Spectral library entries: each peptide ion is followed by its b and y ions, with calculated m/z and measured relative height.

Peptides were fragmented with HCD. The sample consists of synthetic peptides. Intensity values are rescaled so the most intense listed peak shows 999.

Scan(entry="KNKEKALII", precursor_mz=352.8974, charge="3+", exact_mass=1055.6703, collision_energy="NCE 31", peaks=[(132.102,999,"y_1"),(243.145,143,"b_2"),(245.186,44,"y_2"),(350.211,88,"b_6++"),(371.240,121,"b_3"),(406.753,384,"b_7++"),(463.295,66,"b_8++"),(628.378,121,"b_5"),(699.415,198,"b_6"),(812.499,208,"b_7")])

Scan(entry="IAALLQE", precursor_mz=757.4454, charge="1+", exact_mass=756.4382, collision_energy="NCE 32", peaks=[(185.128,220,"b_2"),(256.166,999,"b_3"),(276.119,200,"y_2"),(369.250,659,"b_4"),(389.203,100,"y_3"),(482.334,90,"b_5"),(502.287,20,"y_4"),(573.324,20,"y_5"),(610.392,20,"b_6")])

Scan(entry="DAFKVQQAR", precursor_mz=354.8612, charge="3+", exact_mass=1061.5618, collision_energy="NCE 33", peaks=[(175.119,270,"y_1"),(187.071,80,"b_2"),(246.156,180,"y_2"),(365.222,260,"y_6++"),(374.215,210,"y_3"),(438.756,60,"y_7++"),(502.273,539,"y_4"),(601.342,999,"y_5"),(729.437,100,"y_6")])

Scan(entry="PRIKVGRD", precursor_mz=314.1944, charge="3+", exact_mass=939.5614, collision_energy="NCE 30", peaks=[(223.622,30,"y_4++"),(248.174,170,"b_4++"),(254.161,759,"b_2"),(290.146,20,"y_2"),(297.708,130,"b_5++"),(347.167,999,"y_3"),(367.245,100,"b_3"),(422.262,120,"y_7++"),(446.236,879,"y_4"),(495.340,320,"b_4"),(574.331,80,"y_5"),(687.415,20,"y_6")])

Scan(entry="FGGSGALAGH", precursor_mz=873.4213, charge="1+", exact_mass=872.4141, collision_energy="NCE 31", peaks=[(156.077,859,"y_1"),(213.098,809,"y_2"),(284.135,999,"y_3"),(397.219,579,"y_4"),(468.257,100,"y_5"),(477.209,250,"b_6"),(525.278,200,"y_6"),(590.293,180,"b_7"),(612.310,110,"y_7"),(661.330,270,"b_8"),(669.331,240,"y_8"),(718.352,150,"b_9"),(726.353,100,"y_9")])